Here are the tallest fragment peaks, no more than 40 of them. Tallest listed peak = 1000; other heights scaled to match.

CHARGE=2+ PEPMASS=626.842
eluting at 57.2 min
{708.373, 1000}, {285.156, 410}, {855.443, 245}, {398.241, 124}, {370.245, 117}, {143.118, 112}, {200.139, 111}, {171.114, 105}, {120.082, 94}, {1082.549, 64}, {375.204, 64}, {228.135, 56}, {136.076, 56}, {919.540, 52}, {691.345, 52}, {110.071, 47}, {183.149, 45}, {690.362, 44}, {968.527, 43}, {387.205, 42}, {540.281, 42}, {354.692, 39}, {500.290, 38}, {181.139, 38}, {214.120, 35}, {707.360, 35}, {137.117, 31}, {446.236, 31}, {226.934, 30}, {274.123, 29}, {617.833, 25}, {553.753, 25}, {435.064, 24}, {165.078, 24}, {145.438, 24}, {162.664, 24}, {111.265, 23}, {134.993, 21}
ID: AVNLFPAGTNSR(+6.02)
Confidence in the match: very strong
Alternatives: nothing close
Modified residues: a heavy SILAC label on R12; Calculated monoisotopic mass: 1251.6667 Da; Matched intensity: 81%; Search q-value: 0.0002; Order taken from the database: A1-V2, P6-A7, G8-S11
Ion assignments: Imm-F 120.08, a2 143.12, b2 171.11, y1 181.14, int. NL-CO 200.14, int. VN 214.12, int. NL 228.14, b3 285.16, y7²⁺ 354.69, a4 370.25, int. NLF 375.20, b4 398.24, y5 540.28, precursor-H2O²⁺ 617.83, y7-H2O 690.36, y7-NH3 691.35, y7 708.37, y8 855.44, y9 968.53

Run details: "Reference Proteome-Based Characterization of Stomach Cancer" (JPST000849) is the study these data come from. The sample derives from Homo sapiens. Recorded for this sample: strain: SNU-1; material: cells; health: stomach cancer; fraction: fraction 7. Cleaved with trypsin. Measured on Q Exactive (HCD).